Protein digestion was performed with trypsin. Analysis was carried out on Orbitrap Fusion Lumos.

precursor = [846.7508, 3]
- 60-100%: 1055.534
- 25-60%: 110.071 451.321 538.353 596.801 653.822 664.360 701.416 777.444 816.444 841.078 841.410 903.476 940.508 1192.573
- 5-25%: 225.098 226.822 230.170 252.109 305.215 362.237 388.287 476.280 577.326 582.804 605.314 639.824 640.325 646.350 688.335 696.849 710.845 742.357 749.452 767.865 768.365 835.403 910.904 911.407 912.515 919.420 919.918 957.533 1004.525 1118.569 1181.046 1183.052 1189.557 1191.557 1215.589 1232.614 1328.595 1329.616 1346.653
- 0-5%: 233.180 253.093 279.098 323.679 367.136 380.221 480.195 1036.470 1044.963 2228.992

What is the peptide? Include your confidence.
(tmtpro)-GNTSLYDHNNNTSDYSK(tmtpro), 99%

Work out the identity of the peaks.
y1 +K(tmtpro)	451.321
y2 +S	538.353
y3 +Y	701.416
y4 +D	816.444
y5 +S	903.476
y6 +T	1004.525
y7 +N	1118.569
y8 +N	1232.614
y9 +N	1346.653
y10 2+ +H	742.357
b1 +(tmtpro)-G	362.237
b2 +N	476.280
b3 +T	577.326
b4 +S	664.360
b5 +L	777.444
b6 +Y	940.508
b7 +D	1055.534
b8 2+ +H	596.801
b9 2+ +N	653.822
b10 2+ +N	710.845
b11 2+ +N	767.865
b14 2+ +TSD	919.420
y8-NH3	1215.589
y9-NH3	1329.616
b4-H2O	646.350
b14-NH3 2+	910.904
a5	749.452
a6	912.515
precursor-NH3 3+	841.078
int(DH-CO)	225.098
int(HN)	252.109
int(DH)	253.093
int(YD)	279.098
int(DHN)	367.136
int(HNNN)	480.195
imm. H	110.071
intact tag	305.215
b11 2+ iso1	768.365
precursor-NH3 3+ iso1	841.410
b14-NH3 2+ iso1	911.407
b14 2+ iso1	919.918

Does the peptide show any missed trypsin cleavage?
No site was missed.